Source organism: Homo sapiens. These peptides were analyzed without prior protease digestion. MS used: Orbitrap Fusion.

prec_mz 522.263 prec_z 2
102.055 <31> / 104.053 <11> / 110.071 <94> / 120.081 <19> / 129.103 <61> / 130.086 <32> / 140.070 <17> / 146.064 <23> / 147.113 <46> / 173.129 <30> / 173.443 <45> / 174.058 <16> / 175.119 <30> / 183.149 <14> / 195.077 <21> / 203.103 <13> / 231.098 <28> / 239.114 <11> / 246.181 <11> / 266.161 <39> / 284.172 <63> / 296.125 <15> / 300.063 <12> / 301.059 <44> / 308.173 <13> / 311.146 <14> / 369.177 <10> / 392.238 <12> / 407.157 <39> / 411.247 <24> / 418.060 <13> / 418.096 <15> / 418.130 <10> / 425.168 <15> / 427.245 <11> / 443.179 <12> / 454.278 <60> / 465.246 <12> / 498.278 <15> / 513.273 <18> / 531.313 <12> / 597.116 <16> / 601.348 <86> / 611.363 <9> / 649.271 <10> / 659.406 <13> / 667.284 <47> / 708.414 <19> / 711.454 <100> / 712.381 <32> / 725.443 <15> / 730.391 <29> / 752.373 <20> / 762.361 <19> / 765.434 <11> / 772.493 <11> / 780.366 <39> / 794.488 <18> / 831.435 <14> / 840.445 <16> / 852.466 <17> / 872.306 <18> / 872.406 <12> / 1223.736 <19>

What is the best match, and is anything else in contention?
- (pyro)-QTTEFGIHK - 99%

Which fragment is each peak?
[(102.06, "immonium E"), (110.07, "immonium H"), (120.08, "immonium F"), (129.10, "y1-18"), (130.09, "y1-17"), (147.11, "y1"), (195.08, "b2-18"), (266.16, "y2-18"), (284.17, "y2"), (296.13, "b3-18"), (308.17, "int(GIH)"), (425.17, "b4-18"), (443.18, "b4"), (454.28, "y4"), (601.35, "y5"), (712.38, "y6-18"), (730.39, "y6"), (831.44, "y7")]

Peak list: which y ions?
y1, y2, y4, y5, y6 and y7.

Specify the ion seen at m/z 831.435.
The ion y7 accounts for m/z 831.435: the last 7 residues (TEFGIHK), charge 1+.

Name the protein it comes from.
Rab11 family-interacting protein 1 (RAB11FIP1, Q6WKZ4), residues 1045 to 1053.

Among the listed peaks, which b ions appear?
b4.